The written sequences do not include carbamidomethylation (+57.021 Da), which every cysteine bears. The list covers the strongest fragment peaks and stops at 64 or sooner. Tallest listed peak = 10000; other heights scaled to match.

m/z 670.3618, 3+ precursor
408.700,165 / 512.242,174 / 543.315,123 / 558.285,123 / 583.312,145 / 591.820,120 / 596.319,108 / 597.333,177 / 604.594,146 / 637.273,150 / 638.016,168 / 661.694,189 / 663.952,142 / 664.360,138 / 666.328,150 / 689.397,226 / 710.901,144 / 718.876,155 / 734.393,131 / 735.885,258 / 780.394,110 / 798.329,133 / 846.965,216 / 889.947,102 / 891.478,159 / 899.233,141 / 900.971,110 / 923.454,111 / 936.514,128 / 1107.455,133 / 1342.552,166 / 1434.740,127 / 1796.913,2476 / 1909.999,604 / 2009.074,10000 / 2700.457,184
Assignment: VIDK(+86.04)DGIHNLENIAFPK (toss-up, 40%)
Explained peaks: 689.397 y6+; 591.820 y10++; 734.393 y13++ +DGI; 1796.913 y15+ +DK(+86.04); 1909.999 y16+ +I; 596.319 b10++; 1434.740 b12+ +EN; 583.312 y10-NH3++; 889.947 y15-H2O++; 923.454 b16-NH3++; 664.360 p-H2O+++; 2009.074 p+

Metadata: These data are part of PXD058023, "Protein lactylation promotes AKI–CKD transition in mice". Sample: Mus musculus. Recorded for this sample: material: kidney. Enzyme: trypsin. Data were collected on timsTOF Pro. Fragment peaks have been charge-reduced to 1+ wherever their charge could be determined.